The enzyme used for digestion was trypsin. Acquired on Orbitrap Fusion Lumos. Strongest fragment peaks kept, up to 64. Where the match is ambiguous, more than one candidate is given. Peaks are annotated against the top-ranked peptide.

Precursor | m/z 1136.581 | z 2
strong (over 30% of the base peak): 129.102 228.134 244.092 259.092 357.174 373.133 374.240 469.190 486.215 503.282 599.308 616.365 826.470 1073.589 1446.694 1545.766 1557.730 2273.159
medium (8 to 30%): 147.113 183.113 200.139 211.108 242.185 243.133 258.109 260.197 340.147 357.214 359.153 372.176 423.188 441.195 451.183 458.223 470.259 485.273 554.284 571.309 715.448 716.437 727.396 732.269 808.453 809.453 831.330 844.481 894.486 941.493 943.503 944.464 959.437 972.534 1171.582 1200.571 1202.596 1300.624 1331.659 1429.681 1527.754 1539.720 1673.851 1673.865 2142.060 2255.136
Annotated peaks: 147.113 (y1), 260.197 (y2), 374.240 (y3), 503.282 (y4), 616.365 (y5), 844.481 (y7), 972.534 (y8), 1073.589 (y9), 1331.659 (y11), 1446.694 (y12), 1545.766 (y13), 1673.865 (y14), 228.134 (b2), 357.174 (b3), 486.215 (b4), 599.308 (b5), 727.396 (b6), 826.470 (b7), 941.493 (b8), 1300.624 (b11), 1557.730 (b13), 129.102 (y1-H2O), 242.185 (y2-H2O), 357.214 (y3-NH3), 485.273 (y4-H2O), 1429.681 (y12-NH3), 1527.754 (y13-H2O), 2142.060 (y18-NH3), 211.108 (b2-NH3), 340.147 (b3-NH3), 469.190 (b4-NH3), 808.453 (b7-H2O), 809.453 (b7-NH3), 1539.720 (b13-H2O), 200.139 (a2), 458.223 (a4), 571.309 (a5), 243.133 (internal-EL), 244.092 (internal-NE), 258.109 (internal-QE), 259.092 (internal-EE), 359.153 (internal-ETQ), 372.176 (internal-EEL), 373.133 (internal-NEE), 470.259 (internal-QEVL)
Rank 1: LNEELKVDEETQEVLENLK (99%)
Explained intensity: 82% | Backbone bonds with an ion: 16 of 18 | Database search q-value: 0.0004